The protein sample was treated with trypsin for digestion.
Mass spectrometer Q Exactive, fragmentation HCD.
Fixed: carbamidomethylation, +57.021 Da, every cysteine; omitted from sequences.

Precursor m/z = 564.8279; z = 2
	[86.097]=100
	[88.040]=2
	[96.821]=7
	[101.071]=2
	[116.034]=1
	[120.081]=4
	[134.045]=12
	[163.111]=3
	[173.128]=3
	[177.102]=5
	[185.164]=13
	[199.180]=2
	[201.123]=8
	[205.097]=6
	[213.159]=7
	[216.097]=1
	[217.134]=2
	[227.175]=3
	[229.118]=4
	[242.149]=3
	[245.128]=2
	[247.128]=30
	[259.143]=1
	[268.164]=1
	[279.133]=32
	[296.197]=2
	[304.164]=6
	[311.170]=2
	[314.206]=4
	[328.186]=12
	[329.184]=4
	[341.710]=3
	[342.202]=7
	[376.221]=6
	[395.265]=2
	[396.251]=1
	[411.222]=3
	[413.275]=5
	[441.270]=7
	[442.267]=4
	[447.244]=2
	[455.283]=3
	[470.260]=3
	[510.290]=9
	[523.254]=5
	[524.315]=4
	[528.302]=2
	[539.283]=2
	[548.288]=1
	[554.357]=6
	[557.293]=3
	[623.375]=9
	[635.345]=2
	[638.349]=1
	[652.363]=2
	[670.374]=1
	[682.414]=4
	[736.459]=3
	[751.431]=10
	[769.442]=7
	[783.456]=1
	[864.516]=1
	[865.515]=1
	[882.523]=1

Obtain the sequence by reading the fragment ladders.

Since the precursor at m/z 564.8279 has charge 2+, its neutral mass is 1127.641 Da.

Here is the y series, read from the C-terminus and starting from water plus a proton (19.018):
y1 134.045: +115.027 = D
y2 247.128: +113.083 = L/I
y4 447.244: +200.116 = a mass that would fit L/I + S, or T + V
Last y ion to MH+: 681.40 = a gap (residues unknown)

b series, reading in from the N-terminus, initial value a proton (1.007):
b2 213.159: +212.152 = a mass that would fit L/I + V
b3 328.186: +115.027 = D
b4 441.270: +113.084 = L/I
b5 554.357: +113.087 = L/I
b6 682.414: +128.057 = Q
b7 769.442: +87.028 = S
b8 882.523: +113.081 = L/I
MH+ - H2O - last b ion: 228.11 = a mass that would fit D + L/I, or E + V

Sequence with mass gaps: {212.152}DLLQSLLD. I and L are not distinguished.

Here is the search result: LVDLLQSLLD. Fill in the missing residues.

212.152 = LV (calculated 212.152)
The whole peptide comes to 1127.644 Da, against 1127.641 measured.

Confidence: 99%
Ions assigned: 86.097: imm. L/I; 88.040: imm. D; 101.071: imm. Q; 116.034: y1-18; 134.045: y1; 173.128: internal SL-28; 185.164: a2; 199.180: internal LL-28; 201.123: internal SL; 213.159: b2; 216.097: internal QS; 227.175: internal LL; 229.118: y2-18; 242.149: internal LQ; 247.128: y2; 296.197: internal SLL-18; 311.170: internal LQS-18; 314.206: internal SLL; 328.186: b3; 329.184: internal LQS; 342.202: y3-18; 413.275: a4; 441.270: b4; 442.267: internal LLQS; 447.244: y4; 470.260: internal DLLQ; 554.357: b5; 557.293: y5-18; 670.374: y6-18; 682.414: b6; 751.431: b7-18; 769.442: b7; 783.456: y7-18; 864.516: b8-18; 865.515: b8-18 M+1; 882.523: b8